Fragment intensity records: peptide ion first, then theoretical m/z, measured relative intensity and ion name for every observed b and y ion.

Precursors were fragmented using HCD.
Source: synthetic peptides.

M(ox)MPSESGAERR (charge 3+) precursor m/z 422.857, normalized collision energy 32
MZ 166.114 INT 30 <y2++>
MZ 175.119 INT 130 <y1>
MZ 279.083 INT 30 <b2>
MZ 331.220 INT 60 <y2>
MZ 338.180 INT 140 <y6++>
MZ 402.702 INT 40 <y7++>
MZ 446.218 INT 180 <y8++>
MZ 494.744 INT 999 <y9++>
MZ 560.264 INT 60 <y10++>
MZ 588.321 INT 10 <y5>
MZ 675.353 INT 20 <y6>
MZ 804.396 INT 20 <y7>
MZ 891.428 INT 30 <y8>

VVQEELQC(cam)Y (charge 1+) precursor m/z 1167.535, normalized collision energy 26
MZ 182.081 INT 50 <y1>
MZ 199.144 INT 60 <b2>
MZ 327.203 INT 280 <b3>
MZ 342.112 INT 410 <y2>
MZ 456.245 INT 330 <b4>
MZ 470.170 INT 400 <y3>
MZ 583.254 INT 230 <y4>
MZ 585.288 INT 999 <b5>
MZ 698.372 INT 849 <b6>
MZ 712.297 INT 90 <y5>
MZ 826.430 INT 470 <b7>
MZ 841.340 INT 70 <y6>
MZ 969.398 INT 130 <y7>
MZ 986.461 INT 270 <b8>

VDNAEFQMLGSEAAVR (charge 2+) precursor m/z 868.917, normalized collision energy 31
MZ 175.119 INT 140 <y1>
MZ 215.103 INT 100 <b2>
MZ 274.187 INT 60 <y2>
MZ 329.146 INT 290 <b3>
MZ 345.224 INT 90 <y3>
MZ 400.183 INT 190 <b4>
MZ 416.262 INT 160 <y4>
MZ 529.225 INT 130 <b5>
MZ 545.304 INT 80 <y5>
MZ 632.336 INT 160 <y6>
MZ 676.294 INT 70 <b6>
MZ 689.358 INT 999 <y7>
MZ 802.442 INT 679 <y8>
MZ 804.352 INT 60 <b7>
MZ 933.482 INT 749 <y9>
MZ 935.393 INT 60 <b8>
MZ 1048.477 INT 20 <b9>
MZ 1061.541 INT 629 <y10>
MZ 1208.609 INT 799 <y11>
MZ 1337.652 INT 360 <y12>
MZ 1408.689 INT 100 <y13>
MZ 1522.732 INT 20 <y14>

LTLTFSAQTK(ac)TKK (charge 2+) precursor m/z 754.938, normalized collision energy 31
MZ 147.113 INT 100 <y1>
MZ 215.139 INT 669 <b2>
MZ 275.208 INT 30 <y2>
MZ 328.223 INT 40 <b3>
MZ 376.255 INT 170 <y3>
MZ 429.271 INT 210 <b4>
MZ 467.272 INT 50 <y8++>
MZ 540.806 INT 200 <y9++>
MZ 546.361 INT 130 <y4>
MZ 591.330 INT 360 <y10++>
MZ 647.409 INT 260 <y5>
MZ 647.872 INT 470 <y11++>
MZ 698.396 INT 180 <y12++>
MZ 775.467 INT 230 <y6>
MZ 846.504 INT 470 <y7>
MZ 933.536 INT 999 <y8>
MZ 1080.605 INT 899 <y9>
MZ 1181.652 INT 759 <y10>
MZ 1294.737 INT 280 <y11>

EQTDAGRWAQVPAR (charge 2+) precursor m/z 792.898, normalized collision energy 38
MZ 175.119 INT 472 <y1>
MZ 246.156 INT 27 <y2>
MZ 258.108 INT 95 <b2>
MZ 343.209 INT 364 <y3>
MZ 442.277 INT 95 <y4>
MZ 520.791 INT 27 <y9++>
MZ 545.220 INT 27 <b5>
MZ 556.310 INT 999 <y10++>
MZ 570.336 INT 81 <y5>
MZ 613.823 INT 54 <y11++>
MZ 641.373 INT 175 <y6>
MZ 664.347 INT 27 <y12++>
MZ 728.376 INT 175 <y13++>
MZ 758.343 INT 95 <b7>
MZ 827.452 INT 297 <y7>
MZ 1015.459 INT 67 <b9>
MZ 1143.518 INT 135 <b10>
MZ 1242.586 INT 95 <b11>
MZ 1410.676 INT 67 <b13>

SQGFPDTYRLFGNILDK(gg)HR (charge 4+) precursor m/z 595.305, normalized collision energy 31
MZ 175.119 INT 50 <y1>
MZ 216.098 INT 260 <b2>
MZ 273.119 INT 110 <b3>
MZ 277.662 INT 40 <y3++>
MZ 312.178 INT 40 <y2>
MZ 335.175 INT 30 <y4++>
MZ 391.717 INT 60 <y5++>
MZ 420.188 INT 20 <b4>
MZ 448.259 INT 30 <y6++>
MZ 505.281 INT 20 <y7++>
MZ 554.316 INT 80 <y3>
MZ 582.985 INT 50 <y13+++>
MZ 607.325 INT 10 <y9++>
MZ 621.327 INT 20 <y14+++>
MZ 653.678 INT 999 <y15+++>
MZ 663.867 INT 10 <y10++>
MZ 669.343 INT 240 <y4>
MZ 702.701 INT 70 <y16+++>
MZ 721.708 INT 80 <y17+++>
MZ 741.918 INT 10 <y11++>
MZ 782.427 INT 190 <y5>
MZ 823.450 INT 40 <y12++>
MZ 873.974 INT 100 <y13++>
MZ 895.511 INT 20 <y6>
MZ 931.487 INT 140 <y14++>
MZ 980.013 INT 350 <y15++>
MZ 1066.575 INT 30 <y8>